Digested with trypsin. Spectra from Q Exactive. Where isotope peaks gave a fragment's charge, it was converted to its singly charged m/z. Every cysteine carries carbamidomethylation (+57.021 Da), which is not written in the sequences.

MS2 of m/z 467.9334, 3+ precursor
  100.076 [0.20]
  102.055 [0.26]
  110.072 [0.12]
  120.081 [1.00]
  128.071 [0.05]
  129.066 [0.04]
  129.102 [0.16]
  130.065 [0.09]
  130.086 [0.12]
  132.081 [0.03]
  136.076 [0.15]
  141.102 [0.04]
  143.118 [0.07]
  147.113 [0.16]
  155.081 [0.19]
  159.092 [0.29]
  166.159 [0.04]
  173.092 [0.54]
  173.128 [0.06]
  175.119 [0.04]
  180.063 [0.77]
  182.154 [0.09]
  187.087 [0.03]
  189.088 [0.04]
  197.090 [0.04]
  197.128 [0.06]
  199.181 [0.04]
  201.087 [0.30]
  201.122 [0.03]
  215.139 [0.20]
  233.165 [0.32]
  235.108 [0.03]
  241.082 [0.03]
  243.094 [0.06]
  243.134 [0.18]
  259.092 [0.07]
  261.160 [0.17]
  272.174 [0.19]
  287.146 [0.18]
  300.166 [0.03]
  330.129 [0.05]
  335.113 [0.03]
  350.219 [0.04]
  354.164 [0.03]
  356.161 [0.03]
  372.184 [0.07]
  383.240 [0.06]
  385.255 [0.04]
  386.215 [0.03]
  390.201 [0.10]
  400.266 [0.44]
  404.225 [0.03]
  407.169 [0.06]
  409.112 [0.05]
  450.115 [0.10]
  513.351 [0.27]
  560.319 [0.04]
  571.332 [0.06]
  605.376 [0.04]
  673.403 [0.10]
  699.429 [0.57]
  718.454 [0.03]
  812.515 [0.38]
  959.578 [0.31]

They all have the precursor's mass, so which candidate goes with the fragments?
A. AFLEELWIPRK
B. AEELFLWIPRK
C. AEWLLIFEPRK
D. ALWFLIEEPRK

Answer: B

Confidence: almost certain, 99%
Ions assigned: 102.055 -> imm E | 120.081 -> imm F | 129.102 -> y1-H2O | 130.086 -> y1-NH3 | 147.113 -> y1 | 159.092 -> imm W | 173.092 -> a2 | 201.087 -> b2 | 215.139 -> int EL-CO | 233.165 -> int LF-CO | 241.082 -> int EE-H2O | 243.134 -> int EL | 259.092 -> int EE | 261.160 -> int LF | 330.129 -> b3 | 350.219 -> y5++ | 383.240 -> y3-NH3 | 390.201 -> int ELF | 400.266 -> y3 | 513.351 -> y4 | 560.319 -> int LFLW | 699.429 -> y5 | 812.515 -> y6 | 959.578 -> y7